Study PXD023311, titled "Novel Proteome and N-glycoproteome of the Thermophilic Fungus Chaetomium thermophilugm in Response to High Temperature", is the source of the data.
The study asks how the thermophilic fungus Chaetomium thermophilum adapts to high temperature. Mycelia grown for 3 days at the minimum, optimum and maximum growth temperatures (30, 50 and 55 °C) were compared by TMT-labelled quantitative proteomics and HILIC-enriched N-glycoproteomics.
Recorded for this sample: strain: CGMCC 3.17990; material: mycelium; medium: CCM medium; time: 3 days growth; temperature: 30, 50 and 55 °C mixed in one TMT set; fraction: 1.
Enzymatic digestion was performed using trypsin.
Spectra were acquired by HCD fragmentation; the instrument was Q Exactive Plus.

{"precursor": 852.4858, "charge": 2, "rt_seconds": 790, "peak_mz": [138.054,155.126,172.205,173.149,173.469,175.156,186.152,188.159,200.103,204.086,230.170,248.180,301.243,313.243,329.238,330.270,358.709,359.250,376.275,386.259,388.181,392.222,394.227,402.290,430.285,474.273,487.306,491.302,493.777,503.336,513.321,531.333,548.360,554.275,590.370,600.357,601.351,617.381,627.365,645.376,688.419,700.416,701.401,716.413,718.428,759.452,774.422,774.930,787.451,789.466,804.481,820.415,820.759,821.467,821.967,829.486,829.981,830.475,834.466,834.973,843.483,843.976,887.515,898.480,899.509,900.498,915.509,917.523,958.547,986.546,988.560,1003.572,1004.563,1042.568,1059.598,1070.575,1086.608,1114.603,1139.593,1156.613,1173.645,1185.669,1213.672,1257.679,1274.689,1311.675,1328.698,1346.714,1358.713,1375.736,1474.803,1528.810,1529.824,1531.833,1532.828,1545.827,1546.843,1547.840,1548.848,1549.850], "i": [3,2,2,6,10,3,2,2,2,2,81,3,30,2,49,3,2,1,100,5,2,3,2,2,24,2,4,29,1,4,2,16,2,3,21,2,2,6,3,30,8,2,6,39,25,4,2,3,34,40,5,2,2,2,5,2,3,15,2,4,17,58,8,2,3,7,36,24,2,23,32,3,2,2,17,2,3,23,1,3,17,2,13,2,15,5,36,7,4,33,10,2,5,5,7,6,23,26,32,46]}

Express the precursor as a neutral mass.
1702.957 Da, the result of (m/z minus 1.00728) times 2.

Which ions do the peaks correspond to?
y1 +K(tmt) 376.275
y2 +D 491.302
y3 +V 590.370
y4 +Q 718.428
y5 +A 789.466
y6 +Q 917.523
y7 +A 988.560
y8 +A 1059.598
y9 +N 1173.645
y10 +T 1274.689
y11 +T 1375.736
b1 +(tmt)-V 329.238
b2 +T 430.285
b3 +T 531.333
b4 +N 645.376
b5 +A 716.413
b6 +A 787.451
b7 +Q 915.509
b8 +A 986.546
b9 +Q 1114.603
b10 +V 1213.672
b11 +D 1328.698
y1-NH3 359.250
y2-NH3 474.273
y4-H2O 700.416
y4-NH3 701.401
y6-H2O 899.509
y6-NH3 900.498
y8-NH3 1042.568
y9-NH3 1156.613
y11-NH3 1358.713
b3-H2O 513.321
b4-H2O 627.365
b7-NH3 898.480
b11-NH3 1311.675
a1 301.243
a2 402.290
a3 503.336
a4 617.381
a5 688.419
a6 759.452
a7 887.515
a8 958.547
a9 1086.608
precursor-H2O++ 843.483
precursor-NH3++ 843.976
internal AQ 200.103
internal TTNA 388.181
whole tag 230.170

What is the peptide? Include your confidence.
{"(tmt)-VTTNAAQAQVDK(tmt)": "99%"}